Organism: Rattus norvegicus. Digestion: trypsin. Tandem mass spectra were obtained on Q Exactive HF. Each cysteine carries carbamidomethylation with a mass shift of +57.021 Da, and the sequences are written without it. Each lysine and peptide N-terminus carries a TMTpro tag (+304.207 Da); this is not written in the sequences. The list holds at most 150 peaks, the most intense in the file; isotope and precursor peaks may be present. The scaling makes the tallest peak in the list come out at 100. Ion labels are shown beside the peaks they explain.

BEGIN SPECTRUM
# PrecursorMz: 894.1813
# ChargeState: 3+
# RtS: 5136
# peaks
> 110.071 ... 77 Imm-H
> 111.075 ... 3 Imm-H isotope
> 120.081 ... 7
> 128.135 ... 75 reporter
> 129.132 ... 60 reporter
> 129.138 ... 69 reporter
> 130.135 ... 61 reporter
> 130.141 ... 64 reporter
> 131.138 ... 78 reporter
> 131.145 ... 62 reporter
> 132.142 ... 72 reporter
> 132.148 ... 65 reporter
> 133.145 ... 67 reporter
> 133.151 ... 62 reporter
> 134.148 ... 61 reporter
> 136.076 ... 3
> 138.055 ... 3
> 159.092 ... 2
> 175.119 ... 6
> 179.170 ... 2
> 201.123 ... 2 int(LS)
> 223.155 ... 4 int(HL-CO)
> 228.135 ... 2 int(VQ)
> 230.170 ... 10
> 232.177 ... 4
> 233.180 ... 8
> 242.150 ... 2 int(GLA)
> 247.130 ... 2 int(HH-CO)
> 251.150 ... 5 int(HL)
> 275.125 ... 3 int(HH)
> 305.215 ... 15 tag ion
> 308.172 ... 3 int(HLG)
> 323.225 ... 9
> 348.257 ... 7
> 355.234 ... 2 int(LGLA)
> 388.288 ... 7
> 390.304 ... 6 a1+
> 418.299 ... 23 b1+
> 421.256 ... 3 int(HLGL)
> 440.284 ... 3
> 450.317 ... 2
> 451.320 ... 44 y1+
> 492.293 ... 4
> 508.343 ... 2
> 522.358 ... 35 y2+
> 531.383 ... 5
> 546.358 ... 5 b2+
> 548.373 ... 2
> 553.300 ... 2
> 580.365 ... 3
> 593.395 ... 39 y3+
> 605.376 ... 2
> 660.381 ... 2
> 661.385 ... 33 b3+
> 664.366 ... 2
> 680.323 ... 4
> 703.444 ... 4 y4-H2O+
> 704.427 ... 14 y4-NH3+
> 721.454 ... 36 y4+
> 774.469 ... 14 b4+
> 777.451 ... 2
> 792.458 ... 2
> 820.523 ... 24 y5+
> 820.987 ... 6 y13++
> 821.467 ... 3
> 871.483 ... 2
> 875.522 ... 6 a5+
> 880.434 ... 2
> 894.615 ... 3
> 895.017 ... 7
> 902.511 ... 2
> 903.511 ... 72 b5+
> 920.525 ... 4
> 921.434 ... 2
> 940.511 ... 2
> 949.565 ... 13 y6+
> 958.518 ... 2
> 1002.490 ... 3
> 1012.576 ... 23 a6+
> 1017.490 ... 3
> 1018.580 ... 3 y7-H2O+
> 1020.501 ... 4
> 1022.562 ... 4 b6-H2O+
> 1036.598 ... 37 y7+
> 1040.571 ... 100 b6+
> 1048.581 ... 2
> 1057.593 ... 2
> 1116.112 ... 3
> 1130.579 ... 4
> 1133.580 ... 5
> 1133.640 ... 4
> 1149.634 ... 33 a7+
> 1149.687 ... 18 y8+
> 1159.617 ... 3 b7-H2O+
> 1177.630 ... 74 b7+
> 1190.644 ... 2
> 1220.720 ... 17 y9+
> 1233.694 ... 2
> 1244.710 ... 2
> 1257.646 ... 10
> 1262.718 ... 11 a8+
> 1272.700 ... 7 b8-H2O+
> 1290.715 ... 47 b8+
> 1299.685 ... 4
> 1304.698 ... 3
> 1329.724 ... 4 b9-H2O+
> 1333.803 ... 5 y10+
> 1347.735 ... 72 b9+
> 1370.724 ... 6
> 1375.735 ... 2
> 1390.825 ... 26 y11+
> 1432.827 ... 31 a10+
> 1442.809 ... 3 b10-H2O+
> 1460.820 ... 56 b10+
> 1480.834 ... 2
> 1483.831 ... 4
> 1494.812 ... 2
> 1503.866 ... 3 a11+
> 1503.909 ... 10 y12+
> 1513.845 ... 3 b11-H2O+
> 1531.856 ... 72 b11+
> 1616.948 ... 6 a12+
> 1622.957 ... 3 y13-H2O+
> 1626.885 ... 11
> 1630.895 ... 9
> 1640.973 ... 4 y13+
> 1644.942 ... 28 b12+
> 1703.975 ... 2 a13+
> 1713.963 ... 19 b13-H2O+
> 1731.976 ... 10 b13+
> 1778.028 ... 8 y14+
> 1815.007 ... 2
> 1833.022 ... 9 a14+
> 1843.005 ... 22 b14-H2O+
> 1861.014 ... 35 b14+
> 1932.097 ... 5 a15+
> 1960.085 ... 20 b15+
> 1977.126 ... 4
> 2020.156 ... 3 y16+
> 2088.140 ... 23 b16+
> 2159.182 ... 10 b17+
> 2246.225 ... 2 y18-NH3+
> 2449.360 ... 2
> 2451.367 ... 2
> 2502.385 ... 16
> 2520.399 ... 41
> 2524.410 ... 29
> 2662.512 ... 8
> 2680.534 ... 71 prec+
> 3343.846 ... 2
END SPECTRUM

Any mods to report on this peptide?
No, nothing to report.

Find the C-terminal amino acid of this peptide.
Lysine, symbol K.

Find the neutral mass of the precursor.
In daltons, 2679.522, from (m/z − 1.00728) × 3.

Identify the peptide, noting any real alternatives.
IQDLEHHLGLALSEVQAAK 99%